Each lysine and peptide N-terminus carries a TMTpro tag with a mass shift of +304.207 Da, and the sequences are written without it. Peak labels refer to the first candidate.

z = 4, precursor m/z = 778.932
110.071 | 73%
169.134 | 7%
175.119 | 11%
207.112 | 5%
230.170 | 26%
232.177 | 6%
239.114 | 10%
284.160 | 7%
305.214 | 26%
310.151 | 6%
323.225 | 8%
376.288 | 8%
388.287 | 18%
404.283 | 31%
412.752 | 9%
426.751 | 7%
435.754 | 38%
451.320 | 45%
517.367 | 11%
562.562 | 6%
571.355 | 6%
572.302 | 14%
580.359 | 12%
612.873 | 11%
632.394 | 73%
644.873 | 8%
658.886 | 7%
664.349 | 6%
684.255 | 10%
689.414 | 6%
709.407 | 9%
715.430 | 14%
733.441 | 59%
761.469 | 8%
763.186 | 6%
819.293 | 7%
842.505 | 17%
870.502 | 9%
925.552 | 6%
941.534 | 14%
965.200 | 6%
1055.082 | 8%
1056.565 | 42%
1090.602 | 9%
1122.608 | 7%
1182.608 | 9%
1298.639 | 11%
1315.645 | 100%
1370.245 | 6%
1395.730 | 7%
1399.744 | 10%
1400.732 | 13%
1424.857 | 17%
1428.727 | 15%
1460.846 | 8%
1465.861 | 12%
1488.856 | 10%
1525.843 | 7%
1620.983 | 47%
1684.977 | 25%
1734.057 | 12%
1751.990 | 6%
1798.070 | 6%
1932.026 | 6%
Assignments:
- 110.071: imm(H)
- 239.114: internal-TH
- 284.160: internal-PVS
- 305.214: cleaved tag
- 310.151: internal-THA
- 376.288: a1
- 404.283: b1
- 426.751: b5-H2O(2+)
- 435.754: b5(2+)
- 451.320: y1
- 517.367: b2
- 571.355: y4(2+)
- 572.302: b8(2+)
- 580.359: y2
- 612.873: y5-CH4SO(2+)
- 632.394: b3
- 644.873: y5(2+)
- 709.407: y3
- 715.430: b4-H2O
- 733.441: b4
- 842.505: a5
- 870.502: b5
- 941.534: b6
- 1056.565: b7
- 1182.608: b9-H2O
- 1315.645: b10
- 1400.732: a11
- 1424.857: y7-CH4SO
- 1428.727: b11
- 1488.856: y7
- 1620.983: y9-CH4SO
- 1684.977: y9
- 1734.057: y10-CH4SO
- 1798.070: y10
Candidate sequences:
1) VLDTHADSGDLPVSLM(+15.99)KEEK, probability 0.99
Mods: oxidation on M16
Intensity explained: 76%
Backbone bonds with an ion: 16 of 19
Measured neutral mass: 3111.699 Da
Order not shown by the fragments: G9-D10, P12-V13, S14-L15

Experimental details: Species: Mus musculus. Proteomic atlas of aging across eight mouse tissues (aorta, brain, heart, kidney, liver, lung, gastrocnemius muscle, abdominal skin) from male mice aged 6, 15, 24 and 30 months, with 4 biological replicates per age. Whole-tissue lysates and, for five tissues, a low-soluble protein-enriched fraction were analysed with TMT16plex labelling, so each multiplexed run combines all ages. Sample details: strain: C57BL/6J; genotype: wild type; mixed in run: ages 6, 15, 24 and 30 months. The protease used was trypsin. Acquired on Orbitrap Fusion Lumos.